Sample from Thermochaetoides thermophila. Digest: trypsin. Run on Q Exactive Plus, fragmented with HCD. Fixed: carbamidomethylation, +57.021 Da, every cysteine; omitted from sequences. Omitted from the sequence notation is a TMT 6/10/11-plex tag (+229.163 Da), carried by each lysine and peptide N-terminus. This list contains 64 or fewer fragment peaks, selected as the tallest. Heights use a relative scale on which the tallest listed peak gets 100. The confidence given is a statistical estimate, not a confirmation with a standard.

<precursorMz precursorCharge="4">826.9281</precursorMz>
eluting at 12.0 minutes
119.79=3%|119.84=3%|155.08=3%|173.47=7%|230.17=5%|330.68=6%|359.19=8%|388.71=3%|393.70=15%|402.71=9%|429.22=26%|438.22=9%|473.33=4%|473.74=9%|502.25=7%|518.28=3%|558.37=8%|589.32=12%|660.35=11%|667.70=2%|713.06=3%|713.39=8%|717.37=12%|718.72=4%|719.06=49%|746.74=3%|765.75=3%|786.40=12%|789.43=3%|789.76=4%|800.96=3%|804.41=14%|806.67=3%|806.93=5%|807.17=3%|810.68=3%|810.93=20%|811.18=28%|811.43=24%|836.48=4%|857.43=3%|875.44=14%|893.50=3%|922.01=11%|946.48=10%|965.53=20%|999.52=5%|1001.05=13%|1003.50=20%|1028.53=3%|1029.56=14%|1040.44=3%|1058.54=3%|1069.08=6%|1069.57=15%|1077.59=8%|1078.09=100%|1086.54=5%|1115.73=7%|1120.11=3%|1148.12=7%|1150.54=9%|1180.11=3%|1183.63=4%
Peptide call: GGSSAAGSAAGM[Oxidation]PGASGNAQNQDKERPK 0.99
Explained intensity: 73%
Bond coverage: 18 of 27
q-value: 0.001
Peak assignments: {"y2": 473.33, "y5": 1115.73, "y5^2": 558.37, "y9^2": 800.96, "y10^2": 836.48, "y11^2": 893.50, "y12^2": 922.01, "y13^2": 965.53, "y14^2": 1001.05, "y14^3": 667.70, "y15^2": 1029.56, "y16^2": 1078.09, "y16^3": 719.06, "y18^2": 1180.11, "b4": 518.28, "b5": 589.32, "b6": 660.35, "b7": 717.37, "b8": 804.41, "b9": 875.44, "b10": 946.48, "b11": 1003.50, "b12": 1150.54, "y16-H2O^2": 1069.08, "y16-NH3^2": 1069.57, "y18-CH4SO^2": 1148.12, "b8-H2O": 786.40, "b9-H2O": 857.43, "b12-CH4SO": 1086.54, "precursor-CH4SO^4": 810.93, "internal PG": 155.08, "cleaved tag": 230.17, "precursor-CH4SO^4 iso1": 811.18, "precursor-CH4SO^4 iso2": 811.43}